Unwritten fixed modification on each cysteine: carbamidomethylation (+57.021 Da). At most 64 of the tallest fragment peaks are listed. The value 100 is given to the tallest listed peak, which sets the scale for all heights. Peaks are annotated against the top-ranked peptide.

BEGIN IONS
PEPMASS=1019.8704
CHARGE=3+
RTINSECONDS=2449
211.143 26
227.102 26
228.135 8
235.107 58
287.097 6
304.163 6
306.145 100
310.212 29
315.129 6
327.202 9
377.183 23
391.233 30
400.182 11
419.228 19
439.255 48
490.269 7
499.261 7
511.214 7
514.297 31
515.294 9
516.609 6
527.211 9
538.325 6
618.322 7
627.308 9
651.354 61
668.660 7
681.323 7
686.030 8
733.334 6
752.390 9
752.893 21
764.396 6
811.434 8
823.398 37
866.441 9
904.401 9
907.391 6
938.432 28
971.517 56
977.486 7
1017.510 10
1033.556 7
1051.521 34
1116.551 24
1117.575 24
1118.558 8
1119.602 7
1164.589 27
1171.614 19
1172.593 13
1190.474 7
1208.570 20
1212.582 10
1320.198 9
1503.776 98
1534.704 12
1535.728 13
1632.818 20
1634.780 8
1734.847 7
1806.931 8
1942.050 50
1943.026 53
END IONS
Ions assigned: 304.16 [y_2 +ER], 514.30 [y_4 +PI], 651.35 [y_5 +H], 823.40 [y_7 +GD], 938.43 [y_8 +D], 1051.52 [y_9 +L], 1164.59 [y_10 +L], 1503.78 [y_13 +PEI], 752.39 [y_13++], 1632.82 [y_14 +E], 866.44 [y_15++ +V], 1942.05 [y_17 +PI], 971.52 [y_17++], 1320.20 [y_24++], 235.11 [b_2 +YA], 306.15 [b_3 +A], 419.23 [b_4 +I], 490.27 [b_5 +A], 618.32 [b_6 +Q], 904.40 [b_9 +DNG], 1017.51 [b_10 +L], 1116.55 [b_11 +V], 391.23 [a_4], 211.14 [PI internal], 227.10 [EP internal], 287.10 [DNG internal], 310.21 [LVP internal], 315.13 [AQD internal], 327.20 [AAIA internal], 400.18 [DNGL internal], 439.26 [PIVE internal]
Proposed sequence: YAAIAQDNGLVPIVEPEILLDGDHPIER
Estimated confidence: 99%
PTMs: none
Theoretical neutral mass: 3056.5819 Da
Mass error: +2.5 ppm
Bond coverage: 18 of 27
Precursor neutral mass: 3056.589 Da
Residues whose order the peaks leave open: Y1-A2, D7-G9, P12-I13, P16-I18, G22-D23, P25-I26, E27-R28

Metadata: Organism: Musa AAB Group. Fruit pulp proteomes of two plantain banana cultivars were followed from bunch emergence to maturity to study starch and sugar synthesis and breakdown. Five plants per cultivar were sampled repeatedly, one fruit per plant, at successive weeks after bunch emergence (6 to 12 weeks analysed by proteomics), combined with metabolite quantification and flux modelling. Sample conditions: material: fruit pulp; extract: phenol extraction, ammonium acetate precipitation, tryptic digest. The enzyme used for digestion was trypsin. Source instrument: Q Exactive.